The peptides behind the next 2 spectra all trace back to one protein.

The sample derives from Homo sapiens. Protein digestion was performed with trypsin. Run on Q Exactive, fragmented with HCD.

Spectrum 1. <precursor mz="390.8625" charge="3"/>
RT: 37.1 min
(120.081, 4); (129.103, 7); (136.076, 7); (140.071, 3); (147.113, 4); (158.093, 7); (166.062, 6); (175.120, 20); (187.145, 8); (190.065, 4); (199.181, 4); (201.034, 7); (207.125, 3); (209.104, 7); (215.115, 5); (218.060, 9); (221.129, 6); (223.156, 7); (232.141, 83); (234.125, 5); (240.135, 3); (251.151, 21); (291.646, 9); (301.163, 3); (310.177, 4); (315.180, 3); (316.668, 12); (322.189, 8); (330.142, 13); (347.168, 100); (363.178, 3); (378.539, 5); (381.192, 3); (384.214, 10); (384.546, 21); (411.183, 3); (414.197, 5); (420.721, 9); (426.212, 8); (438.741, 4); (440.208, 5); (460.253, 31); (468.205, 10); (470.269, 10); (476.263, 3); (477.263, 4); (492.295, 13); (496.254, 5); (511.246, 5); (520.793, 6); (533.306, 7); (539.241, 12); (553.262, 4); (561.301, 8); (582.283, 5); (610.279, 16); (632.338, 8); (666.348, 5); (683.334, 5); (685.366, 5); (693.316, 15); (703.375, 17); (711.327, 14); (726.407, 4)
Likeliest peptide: GC(+57.02)LHAATLN(+0.98)GR (high)
Matched peaks:
ion	m/z
y1-NH3+	158.093
y1+	175.120
a2+	190.065
int. HA	209.104
y2-NH3+	215.115
b2+	218.060
int. LH-CO	223.156
y2+	232.141
int. LH	251.151
int. LHA	322.189
y3-NH3+	330.142
y3+	347.168
int. HAAT	381.192
int. C(+57.02)LH	411.183
y8++	420.721
a4+	440.208
y4+	460.253
b4+	468.205
y9++	477.263
a5+	511.246
b5+	539.241
y5+	561.301
a6+	582.283
b6+	610.279
y6+	632.338
a7+	683.334
y7-H2O+	685.366
b7-H2O+	693.316
y7+	703.375
b7+	711.327

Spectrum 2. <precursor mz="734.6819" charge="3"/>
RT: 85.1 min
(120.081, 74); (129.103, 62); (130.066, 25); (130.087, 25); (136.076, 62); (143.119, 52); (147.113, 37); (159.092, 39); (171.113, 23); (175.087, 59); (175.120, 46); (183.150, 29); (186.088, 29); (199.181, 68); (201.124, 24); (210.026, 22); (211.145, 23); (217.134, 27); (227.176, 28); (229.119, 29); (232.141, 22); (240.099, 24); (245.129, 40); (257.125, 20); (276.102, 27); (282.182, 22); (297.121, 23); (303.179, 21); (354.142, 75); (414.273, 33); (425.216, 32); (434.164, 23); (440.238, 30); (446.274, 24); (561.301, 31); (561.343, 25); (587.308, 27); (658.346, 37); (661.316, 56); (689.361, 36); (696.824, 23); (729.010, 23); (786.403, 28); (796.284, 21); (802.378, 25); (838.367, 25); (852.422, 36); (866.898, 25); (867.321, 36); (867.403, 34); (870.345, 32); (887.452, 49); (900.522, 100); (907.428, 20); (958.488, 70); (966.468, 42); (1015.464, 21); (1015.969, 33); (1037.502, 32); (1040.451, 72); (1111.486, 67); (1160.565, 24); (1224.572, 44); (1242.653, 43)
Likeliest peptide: QGAGGVEGAEWW(+15.99)ATQAFHQR (fairly high); alternatively QGAGGVEGAEW(+15.99)WATQAFHQR (very low)
The site of the modification is ambiguous.
Matched peaks for the leading candidate:
ion	m/z
immonium F	120.081
immonium W	159.092
y1+	175.120
b2+	186.088
b3-NH3+	240.099
b3+	257.125
b4-NH3+	297.121
y2+	303.179
b5-NH3+	354.142
y3+	440.238
y4+	587.308
y5+	658.346
p-NH3+++	729.010
y6+	786.403
y13++	802.378
b10-H2O+	838.367
y14++	866.898
y14++ isotope	867.403
y7+	887.452
y15-H2O++	907.428
y8+	958.488
y9+	1160.565

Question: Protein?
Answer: Chondroitin sulfate proteoglycan 4 (CSPG4, Q6UVK1).